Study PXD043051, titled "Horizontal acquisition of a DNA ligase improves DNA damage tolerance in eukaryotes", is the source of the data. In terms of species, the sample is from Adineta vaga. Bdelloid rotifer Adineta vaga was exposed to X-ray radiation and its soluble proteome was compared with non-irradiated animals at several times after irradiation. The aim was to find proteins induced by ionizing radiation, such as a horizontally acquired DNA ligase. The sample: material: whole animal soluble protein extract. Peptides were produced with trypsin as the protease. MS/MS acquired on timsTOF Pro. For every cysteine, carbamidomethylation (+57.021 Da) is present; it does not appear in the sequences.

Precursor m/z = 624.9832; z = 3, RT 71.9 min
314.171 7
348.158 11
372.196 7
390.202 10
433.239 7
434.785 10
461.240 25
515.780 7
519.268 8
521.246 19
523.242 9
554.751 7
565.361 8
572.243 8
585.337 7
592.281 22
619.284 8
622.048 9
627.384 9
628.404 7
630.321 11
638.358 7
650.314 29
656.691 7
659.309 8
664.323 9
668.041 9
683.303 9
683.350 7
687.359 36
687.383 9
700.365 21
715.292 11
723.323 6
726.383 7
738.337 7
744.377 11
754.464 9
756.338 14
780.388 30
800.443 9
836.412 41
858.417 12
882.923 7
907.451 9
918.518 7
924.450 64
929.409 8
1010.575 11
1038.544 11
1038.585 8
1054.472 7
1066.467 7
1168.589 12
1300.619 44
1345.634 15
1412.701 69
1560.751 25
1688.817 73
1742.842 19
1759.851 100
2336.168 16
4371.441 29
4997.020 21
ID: IAEFLMMLSHDTLHSK
Reliability: near certain, 99%
Modified residues: none | Elemental formula: C83H133N21O24S2 | Calculated mass: 1871.9274 Da | Precursor mass error: +0.2 ppm | Share of listed intensity explained: 54% | Cleavages seen: 10 of 15 | Observed mass: 1871.928 Da
Explained peaks: y5 at 585.337; y6 at 700.365; y8 at 924.450; y9++ at 519.268; y10 at 1168.589; y11++ at 650.314; y12 at 1412.701; y13++ at 780.388; y14 at 1688.817; y15 at 1759.851; b3 at 314.171; b4 at 461.240; b7 at 836.412; y15-NH3 at 1742.842; b6-H2O at 687.359; internal AEF at 348.158; internal EFL at 390.202; internal EFLM at 521.246; internal FLMM at 523.242